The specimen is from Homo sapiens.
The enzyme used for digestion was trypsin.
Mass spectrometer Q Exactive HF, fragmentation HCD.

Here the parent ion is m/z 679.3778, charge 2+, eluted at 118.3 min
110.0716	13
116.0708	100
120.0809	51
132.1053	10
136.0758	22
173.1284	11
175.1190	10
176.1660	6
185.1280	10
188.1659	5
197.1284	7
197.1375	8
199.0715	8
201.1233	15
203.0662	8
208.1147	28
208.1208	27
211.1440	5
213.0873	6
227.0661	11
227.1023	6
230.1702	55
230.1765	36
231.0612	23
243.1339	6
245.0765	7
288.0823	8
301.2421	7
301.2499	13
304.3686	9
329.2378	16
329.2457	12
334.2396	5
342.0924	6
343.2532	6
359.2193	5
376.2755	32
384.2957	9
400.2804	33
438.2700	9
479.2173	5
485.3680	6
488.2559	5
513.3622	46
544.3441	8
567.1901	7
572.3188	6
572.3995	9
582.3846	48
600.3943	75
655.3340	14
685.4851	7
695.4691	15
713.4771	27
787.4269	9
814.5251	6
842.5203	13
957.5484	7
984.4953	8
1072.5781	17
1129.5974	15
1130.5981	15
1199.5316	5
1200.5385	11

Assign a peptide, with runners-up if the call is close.
[TMT6plex]-VALSLEDDGLP
Confidence: almost certain, 99%

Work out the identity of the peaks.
{"y(1)": 116.0708, "internal-LS-CO": 173.1284, "internal-AL": 185.1280, "internal-LS": 201.1233, "internal-DD-CO": 203.0662, "y(2)-H2O": 211.1440, "internal-ED-H2O": 227.0661, "tag ion": 230.1702, "internal-DD": 231.0612, "internal-LE": 243.1339, "internal-ED": 245.0765, "internal-DDG": 288.0823, "a(1)": 301.2421, "b(1)": 329.2378, "b(2)": 400.2804, "a(3)": 485.3680, "b(3)": 513.3622, "a(4)": 572.3995, "b(4)-H2O": 582.3846, "b(4)": 600.3943, "a(5)": 685.4851, "b(5)-H2O": 695.4691, "b(5)": 713.4771, "a(6)": 814.5251, "b(6)": 842.5203, "b(7)": 957.5484, "b(8)": 1072.5781, "b(9)": 1129.5974, "b(9) isotope": 1130.5981}

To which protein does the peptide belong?
Low-density lipoprotein receptor-related protein 8 (LRP8, Q14114), residues 953 to 963.

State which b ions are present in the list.
b1, b2, b3, b4, b5, b6, b7, b8 and b9.

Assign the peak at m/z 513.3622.
m/z 513.3622 represents b(3), namely the first 3 residues (VAL), charge 1+.

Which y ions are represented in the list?
y1.